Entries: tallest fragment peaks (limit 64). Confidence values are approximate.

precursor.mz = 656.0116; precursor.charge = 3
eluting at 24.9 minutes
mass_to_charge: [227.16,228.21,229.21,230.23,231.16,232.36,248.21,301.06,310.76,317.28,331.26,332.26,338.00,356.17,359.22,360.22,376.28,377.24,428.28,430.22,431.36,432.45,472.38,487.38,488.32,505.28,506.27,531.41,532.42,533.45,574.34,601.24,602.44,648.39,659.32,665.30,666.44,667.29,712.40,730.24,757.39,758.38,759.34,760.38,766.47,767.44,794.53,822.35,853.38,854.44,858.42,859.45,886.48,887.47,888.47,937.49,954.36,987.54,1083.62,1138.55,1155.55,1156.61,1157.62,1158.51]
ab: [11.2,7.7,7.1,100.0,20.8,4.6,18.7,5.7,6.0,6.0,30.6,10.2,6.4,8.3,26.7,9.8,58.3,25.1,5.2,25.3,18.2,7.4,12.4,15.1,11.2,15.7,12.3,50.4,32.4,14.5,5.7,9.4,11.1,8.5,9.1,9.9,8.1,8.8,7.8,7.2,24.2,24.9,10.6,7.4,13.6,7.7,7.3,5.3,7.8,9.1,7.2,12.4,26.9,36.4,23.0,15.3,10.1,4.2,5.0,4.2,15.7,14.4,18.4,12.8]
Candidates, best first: {"[TMT6plex]-TVTPEEVQSTC[Carbamidomethyl]EK[TMT6plex]": "99%"}
PTMs: a TMT 6/10/11-plex tag on the N-terminus, carbamidomethylation on C11 and a TMT 6/10/11-plex tag on K13
Formula: C77[13C]8H142N18[15N]2O30S
Theoretical neutral mass: 1965.0131 Da
Bond coverage: 10 of 12
Protein: Lymphocyte antigen 75 (Ly75, Q60767)
Taxon: Mus musculus
Measured neutral mass: 1965.013 Da
Fragment ions: y(1)+ (376.28); b(3)+ (531.41); b(1)+ (331.26); b(6)+ (886.48); y(1)-NH3+ (359.22); b(2)+ (430.22); b(5)+ (757.39); y(2)+ (505.28); y(2)-H2O+ (487.38); y(4)+ (766.47); y(3)+ (665.30); y(5)+ (853.38); y(4)+ 13C (767.44)

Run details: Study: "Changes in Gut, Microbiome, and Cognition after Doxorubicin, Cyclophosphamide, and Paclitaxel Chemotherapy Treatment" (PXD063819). The sample analysed here came from Mus musculus. Proteins were proteolysed with trypsin. Source instrument: Orbitrap Eclipse. Fragment m/z values are accurate only to about 0.5.